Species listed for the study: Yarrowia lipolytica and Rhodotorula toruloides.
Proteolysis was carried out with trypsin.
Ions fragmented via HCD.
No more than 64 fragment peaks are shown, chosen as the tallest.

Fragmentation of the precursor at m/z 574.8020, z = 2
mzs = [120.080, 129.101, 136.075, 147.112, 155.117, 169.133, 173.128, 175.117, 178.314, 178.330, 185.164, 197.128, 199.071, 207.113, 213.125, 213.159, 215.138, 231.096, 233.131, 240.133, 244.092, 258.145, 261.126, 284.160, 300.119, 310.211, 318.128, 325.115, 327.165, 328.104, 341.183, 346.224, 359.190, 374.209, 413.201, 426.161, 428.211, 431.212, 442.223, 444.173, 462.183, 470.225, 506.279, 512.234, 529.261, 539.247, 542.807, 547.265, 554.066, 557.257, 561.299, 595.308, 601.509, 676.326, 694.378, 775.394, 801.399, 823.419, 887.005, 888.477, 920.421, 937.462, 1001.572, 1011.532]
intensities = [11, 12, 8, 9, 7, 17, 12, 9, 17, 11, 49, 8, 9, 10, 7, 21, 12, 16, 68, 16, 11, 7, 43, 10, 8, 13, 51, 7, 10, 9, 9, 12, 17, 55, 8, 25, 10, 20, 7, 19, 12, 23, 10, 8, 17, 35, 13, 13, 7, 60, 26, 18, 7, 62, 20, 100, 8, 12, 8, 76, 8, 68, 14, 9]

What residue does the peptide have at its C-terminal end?
R, that is, arginine.

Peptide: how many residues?
Peptide length = 10 residues.

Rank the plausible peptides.
M(+15.99)LLVDTVEGR
Certainty: very high
Also possible: none

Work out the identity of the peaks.
175.12 -> y1; 197.13 -> b2-CH4SO; 233.13 -> a2; 261.13 -> b2; 310.21 -> b3-CH4SO; 374.21 -> b3; 542.81 -> prec-CH4SO 2+; 561.30 -> y5; 676.33 -> y6; 775.39 -> y7; 888.48 -> y8

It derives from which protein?
Glutamate synthase [NADH] (Rt10032_c02g0635, A0A511K8D7, Rhodotorula toruloides), residues 487 to 496; number of other genes with the same peptide: 2.

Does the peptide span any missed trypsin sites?
Zero.

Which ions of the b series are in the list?
b2 and b3.

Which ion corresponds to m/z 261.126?
Peak m/z 261.126 -> b2: the first 2 residues (ML), charge 1+.